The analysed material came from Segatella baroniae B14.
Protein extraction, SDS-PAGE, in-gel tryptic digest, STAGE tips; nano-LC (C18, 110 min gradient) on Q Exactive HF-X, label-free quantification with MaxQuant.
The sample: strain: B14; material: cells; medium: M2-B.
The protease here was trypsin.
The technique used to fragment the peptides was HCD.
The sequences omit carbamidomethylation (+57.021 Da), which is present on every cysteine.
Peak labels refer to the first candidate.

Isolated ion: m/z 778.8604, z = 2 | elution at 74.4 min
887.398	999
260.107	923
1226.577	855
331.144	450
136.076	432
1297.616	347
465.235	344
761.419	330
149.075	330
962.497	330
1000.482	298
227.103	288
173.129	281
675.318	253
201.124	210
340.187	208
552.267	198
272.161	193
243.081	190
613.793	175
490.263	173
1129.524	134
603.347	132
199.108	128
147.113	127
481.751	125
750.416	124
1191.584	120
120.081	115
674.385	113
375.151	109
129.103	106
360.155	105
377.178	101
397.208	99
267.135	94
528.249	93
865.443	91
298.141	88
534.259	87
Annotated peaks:
imm(F)	120.081
y1-H2O	129.103
imm(Y)	136.076
y1	147.113
PE-CO internal	199.108
PE internal	227.103
b2-NH3	243.081
b2	260.107
APE internal	298.141
b3	331.144
PEL internal	340.187
PDF internal	360.155
y3	397.208
y4	528.249
PELPD internal	552.267
y10++	613.793
y5	675.318
y7	887.398
y8	1000.482
y9	1129.524
y10	1226.577
y11	1297.616
Candidates:
#1 MQAPELPDFMSYK (99%)
PTMs: none
Molecular formula: C70H105N15O21S2
Theoretical neutral mass: 1555.7051 Da
Explained intensity: 67%
Order not fixed by the main ion series: M1-Q2, P7-D8, S11-Y12